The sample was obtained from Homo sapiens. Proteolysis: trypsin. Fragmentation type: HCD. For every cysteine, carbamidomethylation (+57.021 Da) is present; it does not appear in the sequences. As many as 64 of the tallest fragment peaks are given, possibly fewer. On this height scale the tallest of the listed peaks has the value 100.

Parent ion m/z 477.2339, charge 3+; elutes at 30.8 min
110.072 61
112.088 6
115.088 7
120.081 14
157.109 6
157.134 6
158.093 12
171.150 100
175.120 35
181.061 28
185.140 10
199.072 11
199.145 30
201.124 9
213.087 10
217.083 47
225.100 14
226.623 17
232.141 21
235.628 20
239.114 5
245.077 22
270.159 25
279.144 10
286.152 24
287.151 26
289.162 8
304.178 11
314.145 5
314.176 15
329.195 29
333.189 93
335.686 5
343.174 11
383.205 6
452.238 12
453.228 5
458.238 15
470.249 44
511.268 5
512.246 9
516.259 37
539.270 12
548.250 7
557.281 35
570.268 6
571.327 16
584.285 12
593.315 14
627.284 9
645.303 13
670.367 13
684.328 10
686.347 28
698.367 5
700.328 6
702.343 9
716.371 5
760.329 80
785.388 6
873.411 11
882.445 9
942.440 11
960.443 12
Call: DEFRPN[+0.9840]LSHTGR
Posterior probability: 99%
Alternative assignments: none close
Modified residues: deamidation on N6; Theoretical neutral mass: 1428.6746 Da; Bond coverage: 9 of 11; Source protein: RING-type E3 ubiquitin-protein ligase PPIL2 (PPIL2, Q13356); Residues: 352-363; Taxon: Homo sapiens; Neutral mass: 1428.680 Da; Stretches of unproven order: D1-E2, F3-R4
Peaks accounted for:
* 333.189 = y3+
* 760.329 = b6+
* 110.072 = immonium H
* 217.083 = a2+
* 470.249 = y4+
* 516.259 = internal FRPN[+0.9840]
* 557.281 = y5+
* 175.120 = y1+
* 245.077 = b2+
* 232.141 = y2+
* 235.628 = y4++
* 226.623 = y4-H2O++
* 593.315 = y10++
* 225.100 = internal SH
* 120.081 = immonium F
* 645.303 = b5+
* 670.367 = y6+
* 158.093 = y1-NH3+
* 539.270 = y5-H2O+
* 452.238 = y4-H2O+
* 960.443 = b8+
* 873.411 = b7+
* 304.178 = internal FR
* 942.440 = b8-H2O+
* 279.144 = y5++
* 213.087 = internal PN[+0.9840]
* 201.124 = internal LS
* 882.445 = y8+
* 548.250 = b4+
* 157.109 = y1-H2O+
* 112.088 = immonium R-NH3
* 785.388 = y7+
* 239.114 = internal HT
* 335.686 = y6++
* 511.268 = y9-NH3++